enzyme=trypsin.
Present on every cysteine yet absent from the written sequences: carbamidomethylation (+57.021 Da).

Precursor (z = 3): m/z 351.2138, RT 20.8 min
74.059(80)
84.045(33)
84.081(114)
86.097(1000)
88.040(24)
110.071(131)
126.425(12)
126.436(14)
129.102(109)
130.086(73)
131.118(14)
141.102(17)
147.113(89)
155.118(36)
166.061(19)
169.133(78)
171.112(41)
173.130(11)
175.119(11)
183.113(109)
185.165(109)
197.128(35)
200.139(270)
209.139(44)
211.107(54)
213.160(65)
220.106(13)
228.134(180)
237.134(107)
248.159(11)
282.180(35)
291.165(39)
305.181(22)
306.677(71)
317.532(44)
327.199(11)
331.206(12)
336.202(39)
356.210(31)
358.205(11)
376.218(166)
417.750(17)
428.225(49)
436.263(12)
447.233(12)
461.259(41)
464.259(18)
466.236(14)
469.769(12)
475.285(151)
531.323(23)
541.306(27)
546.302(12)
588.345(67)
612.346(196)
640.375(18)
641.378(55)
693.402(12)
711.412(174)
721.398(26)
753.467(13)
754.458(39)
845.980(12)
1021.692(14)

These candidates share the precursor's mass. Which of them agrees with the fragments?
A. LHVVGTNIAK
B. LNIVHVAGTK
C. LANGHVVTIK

LNIVHVAGTK (B).

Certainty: near certain, 99%
Fragment matches:
86.097 immonium L/I
200.139 a2
612.346 y6
228.134 b2
711.412 y7
376.218 y4
475.285 y5
110.071 immonium H
84.081 immonium K-NH3
129.102 y1-H2O
185.165 internal-IV-CO
237.134 internal-VH
147.113 y1
74.059 y1^2+
130.086 y1-NH3
306.677 y6^2+
213.160 internal-IV
211.107 b2-NH3
209.139 internal-VH-CO
171.112 internal-VA
461.259 y9-NH3^2+
336.202 internal-VHV
356.210 y7^2+
305.181 y3
464.259 internal-NIVH
469.769 y9^2+
693.402 y7-H2O
358.205 y4-H2O
248.159 y2
327.199 internal-NIV
Probably co-isolated: TPVLVLHGSK [z=3] - y3 291.165, y4 428.225, y5 541.306, y6 640.375